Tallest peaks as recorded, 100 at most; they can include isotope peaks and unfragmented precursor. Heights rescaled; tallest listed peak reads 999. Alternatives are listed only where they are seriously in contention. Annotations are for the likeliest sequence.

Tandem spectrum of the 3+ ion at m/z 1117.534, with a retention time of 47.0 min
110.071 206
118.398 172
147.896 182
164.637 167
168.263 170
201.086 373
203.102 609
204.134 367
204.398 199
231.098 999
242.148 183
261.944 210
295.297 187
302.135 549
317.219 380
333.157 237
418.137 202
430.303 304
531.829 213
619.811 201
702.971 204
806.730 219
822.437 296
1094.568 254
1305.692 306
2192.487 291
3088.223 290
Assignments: 204.134: y2, 317.219: y3, 430.303: y4, 1305.692: y15, 231.098: b2, 302.135: b3, 203.102: a2, 201.086: EA internal, 242.148: LQ internal, 333.157: QGF internal, 418.137: AEGC(cam) internal, 110.071: imm(H)
Call: TEAEGC(cam)DC(cam)LQGFQLVHSLGGGTGSGMGTLLLGK (confidence 60%)
Observed mass: 3349.580 Da

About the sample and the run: The digestion used trypsin. Mass spectrometer used: Q Exactive.